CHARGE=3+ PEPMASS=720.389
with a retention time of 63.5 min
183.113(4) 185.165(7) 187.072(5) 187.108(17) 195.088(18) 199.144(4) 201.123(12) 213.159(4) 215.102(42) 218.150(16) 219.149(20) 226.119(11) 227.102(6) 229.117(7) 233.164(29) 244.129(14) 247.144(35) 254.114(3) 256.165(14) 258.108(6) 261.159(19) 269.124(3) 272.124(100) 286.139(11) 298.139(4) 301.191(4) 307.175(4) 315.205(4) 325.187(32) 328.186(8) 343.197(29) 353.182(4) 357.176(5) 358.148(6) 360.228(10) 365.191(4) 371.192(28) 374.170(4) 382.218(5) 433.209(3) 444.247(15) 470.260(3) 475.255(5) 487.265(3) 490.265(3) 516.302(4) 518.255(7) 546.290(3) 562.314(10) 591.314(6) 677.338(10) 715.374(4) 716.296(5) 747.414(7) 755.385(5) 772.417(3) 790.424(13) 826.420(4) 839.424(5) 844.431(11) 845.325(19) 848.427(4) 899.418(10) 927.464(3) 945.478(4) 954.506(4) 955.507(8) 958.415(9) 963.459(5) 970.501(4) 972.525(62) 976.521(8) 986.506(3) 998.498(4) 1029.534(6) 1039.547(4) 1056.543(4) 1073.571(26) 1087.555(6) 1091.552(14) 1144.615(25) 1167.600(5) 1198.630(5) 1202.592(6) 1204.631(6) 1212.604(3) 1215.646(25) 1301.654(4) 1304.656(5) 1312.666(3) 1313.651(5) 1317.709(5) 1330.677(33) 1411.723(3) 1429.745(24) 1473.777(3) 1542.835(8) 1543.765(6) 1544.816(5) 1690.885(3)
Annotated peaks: int IV-CO at 185.165; int DA at 187.072; a2 at 187.108; int VV at 199.144; y2-NH3 at 201.123; int IV at 213.159; b2 at 215.102; y2 at 218.150; int VF-CO at 219.149; int PQ at 226.119; int PE at 227.102; int FI-CO at 233.164; a3 at 244.129; int VF at 247.144; b3-H2O at 254.114; int GVV at 256.165; int DAA at 258.108; int FI at 261.159; b3 at 272.124; int VDA at 286.139; int PEA at 298.139; int IVD at 328.186; a4 at 343.197; b4-H2O at 353.182; int VDAA at 357.176; int VFI at 360.228; b4 at 371.192; int FPE at 374.170; int PQR at 382.218; y4 at 444.247; b5 at 470.260; int FIVD at 475.255; y5 at 591.314; y13^2 at 715.374; y6 at 747.414; int PQRFPE at 755.385; y8-H2O at 954.506; y8-NH3 at 955.507; y8 at 972.525; y9-NH3 at 1056.543; y9 at 1073.571; y10 at 1144.615; y11-NH3 at 1198.630; y11 at 1215.646; y12-H2O at 1312.666; y12-NH3 at 1313.651; y12 at 1330.677; y13-H2O at 1411.723; y13 at 1429.745; y14 at 1542.835
Call: VDGVVFIVDAATPQRFPEAK (almost certain, 99%)
Modified residues: none
Molecular formula: C99H155N25O29
Monoisotopic mass: 2158.1423 Da
Share of listed intensity explained: 70%
Bonds covered: 15 of 19
From protein: Small GTP-binding protein (LMXM_05_0030, E9AKA7)
Species: Leishmania mexicana
Precursor neutral mass: 2158.145 Da
Stretches of unproven order: V1-D2, P13-Q14, P17-E18, A19-K20

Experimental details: Source organism: Leishmania mexicana MHOM/GT/2001/U1103. Conditions of this sample: strain: MHOM/GT/2001/U1103 Cas9 T7; material: flagellar skeletons (axonemes) of promastigotes; genotype: parental (Cas9 T7); extract: detergent- and salt-insoluble flagellar skeleton fraction. Peptides were generated by digestion with trypsin. Run on Q Exactive, fragmented with HCD.